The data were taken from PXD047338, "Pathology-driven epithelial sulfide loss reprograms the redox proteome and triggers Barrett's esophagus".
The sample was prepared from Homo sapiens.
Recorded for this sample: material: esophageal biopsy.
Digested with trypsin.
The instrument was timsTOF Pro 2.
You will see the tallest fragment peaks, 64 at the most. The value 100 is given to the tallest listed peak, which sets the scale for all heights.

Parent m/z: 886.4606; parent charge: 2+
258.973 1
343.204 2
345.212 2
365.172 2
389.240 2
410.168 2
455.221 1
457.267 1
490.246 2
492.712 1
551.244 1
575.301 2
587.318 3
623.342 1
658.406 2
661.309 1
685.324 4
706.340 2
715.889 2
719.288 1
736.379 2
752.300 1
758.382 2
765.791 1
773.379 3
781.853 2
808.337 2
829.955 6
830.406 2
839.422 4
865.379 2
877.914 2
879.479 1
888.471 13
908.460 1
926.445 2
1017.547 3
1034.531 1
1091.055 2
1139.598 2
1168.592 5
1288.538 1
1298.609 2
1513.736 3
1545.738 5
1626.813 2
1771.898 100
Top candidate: LLTEFNKSTDAYELK
Conf.: 90%
PTMs: none | Theoretical neutral mass: 1770.9040 Da | Mass error: +1.5 ppm | Share of listed intensity explained: 14% | Cleavages seen: 8 of 14 | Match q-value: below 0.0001 | Residues whose order the peaks leave open: T3-E4, N6-K7, A11-Y12, E13-K15
Peak assignments:
258.973 1 none
343.204 2 none
345.212 2 none
365.172 2 none
389.240 2 y(3)
410.168 2 none
455.221 1 y(8)-NH3++
457.267 1 b(4)
490.246 2 none
492.712 1 none
551.244 1 none
575.301 2 b(10)++
587.318 3 none
623.342 1 y(5)
658.406 2 none
661.309 1 none
685.324 4 none
706.340 2 none
715.889 2 none
719.288 1 none
736.379 2 none
752.300 1 none
758.382 2 none
765.791 1 none
773.379 3 y(13)++
781.853 2 none
808.337 2 none
829.955 6 none
830.406 2 none
839.422 4 y(7)
865.379 2 none
877.914 2 none
879.479 1 none
888.471 13 none
908.460 1 none
926.445 2 y(8)
1017.547 3 none
1034.531 1 b(9)
1091.055 2 none
1139.598 2 none
1168.592 5 y(10)
1288.538 1 none
1298.609 2 y(11)-NH3
1513.736 3 none
1545.738 5 y(13)
1626.813 2 none
1771.898 100 none